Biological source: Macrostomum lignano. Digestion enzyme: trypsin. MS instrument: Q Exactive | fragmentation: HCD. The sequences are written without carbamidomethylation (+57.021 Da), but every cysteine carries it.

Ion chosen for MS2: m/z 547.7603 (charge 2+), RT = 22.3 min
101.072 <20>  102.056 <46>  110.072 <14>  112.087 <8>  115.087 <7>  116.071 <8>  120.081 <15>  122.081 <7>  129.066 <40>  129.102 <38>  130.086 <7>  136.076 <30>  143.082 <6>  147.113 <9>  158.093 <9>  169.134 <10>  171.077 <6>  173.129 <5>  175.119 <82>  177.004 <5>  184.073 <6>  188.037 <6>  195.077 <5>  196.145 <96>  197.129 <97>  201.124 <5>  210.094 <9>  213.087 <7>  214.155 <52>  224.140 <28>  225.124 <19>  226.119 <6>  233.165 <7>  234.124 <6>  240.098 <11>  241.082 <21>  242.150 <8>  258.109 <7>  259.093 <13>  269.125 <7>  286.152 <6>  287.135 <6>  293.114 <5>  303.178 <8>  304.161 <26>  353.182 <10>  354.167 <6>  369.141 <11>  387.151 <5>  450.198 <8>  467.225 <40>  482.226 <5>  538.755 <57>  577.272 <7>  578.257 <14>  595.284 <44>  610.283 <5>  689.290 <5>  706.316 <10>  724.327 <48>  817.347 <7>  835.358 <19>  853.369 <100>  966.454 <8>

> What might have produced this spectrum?
QIEEQYER
Estimated confidence: near certain

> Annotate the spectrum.
a1+: 101.072
imm. E: 102.056
imm. R-NH3: 112.087
imm. Y: 136.076
y1-NH3+: 158.093
y1+: 175.119
a2+: 214.155
b2-H2O+: 224.140
b2-NH3+: 225.124
EQ-H2O internal: 240.098
EE-H2O internal: 241.082
b2+: 242.150
EQ internal: 258.109
EE internal: 259.093
y2-H2O+: 286.152
y2-NH3+: 287.135
YE internal: 293.114
y2+: 304.161
b3-H2O+: 353.182
b3-NH3+: 354.167
EEQ-H2O internal: 369.141
EEQ internal: 387.151
y3-NH3+: 450.198
y3+: 467.225
b4-H2O+: 482.226
precursor-H2O++: 538.755
y4-H2O+: 577.272
y4-NH3+: 578.257
y4+: 595.284
b5-H2O+: 610.283
y5-H2O+: 706.316
y5+: 724.327
y6-H2O+: 835.358
y6+: 853.369
y7+: 966.454

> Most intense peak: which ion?
The ion y6+ accounts for m/z 853.369: the last 6 residues (EEQYER), charge 1+.

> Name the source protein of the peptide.
SH3 domain-containing protein (BOX15_Mlig018154g1, A0A267GU25), residues 1048 to 1055; number of other genes with the same peptide: 3.

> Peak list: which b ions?
b2.

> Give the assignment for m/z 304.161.
You are looking at y2+ at m/z 304.161, which corresponds to the last 2 residues (ER), charge 1+.